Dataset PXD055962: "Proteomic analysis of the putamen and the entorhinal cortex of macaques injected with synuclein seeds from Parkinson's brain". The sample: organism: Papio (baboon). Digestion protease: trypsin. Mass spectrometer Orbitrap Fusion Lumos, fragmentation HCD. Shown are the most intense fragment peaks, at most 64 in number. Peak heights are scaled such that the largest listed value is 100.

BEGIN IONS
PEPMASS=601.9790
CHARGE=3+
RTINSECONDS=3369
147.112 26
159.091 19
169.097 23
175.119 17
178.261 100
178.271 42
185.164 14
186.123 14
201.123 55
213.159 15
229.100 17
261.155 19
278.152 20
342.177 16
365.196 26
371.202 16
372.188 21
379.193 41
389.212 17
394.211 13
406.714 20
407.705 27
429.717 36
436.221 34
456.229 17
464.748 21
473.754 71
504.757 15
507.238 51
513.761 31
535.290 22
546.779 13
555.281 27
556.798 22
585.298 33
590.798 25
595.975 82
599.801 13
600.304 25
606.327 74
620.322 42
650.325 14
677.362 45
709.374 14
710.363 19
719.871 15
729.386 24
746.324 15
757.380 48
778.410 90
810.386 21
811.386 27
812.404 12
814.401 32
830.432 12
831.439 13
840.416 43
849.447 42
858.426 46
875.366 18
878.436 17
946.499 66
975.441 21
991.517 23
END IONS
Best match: C[Pyro-carbamidomethyl]IIHLHTPATAAVSAMK
Posterior probability: 70%
Alternatives: anything else, 30%
Ions assigned: 147.112 (y1), 278.152 (y2), 436.221 (y4), 535.290 (y5), 606.327 (y6), 677.362 (y7), 778.410 (y8), 849.447 (y9), 946.499 (y10), 473.754 (y10^2), 507.238 (b4), 620.322 (b5), 757.380 (b6), 379.193 (b6^2), 858.426 (b7), 429.717 (b7^2), 513.761 (b9^2), 599.801 (b11^2), 831.439 (y9-H2O), 464.748 (y10-H2O^2), 840.416 (b7-H2O), 504.757 (b9-H2O^2), 555.281 (b10-H2O^2), 590.798 (b11-H2O^2), 229.100 (a2), 729.386 (a6), 830.432 (a7), 595.975 (precursor-H2O^3), 169.097 (PA internal)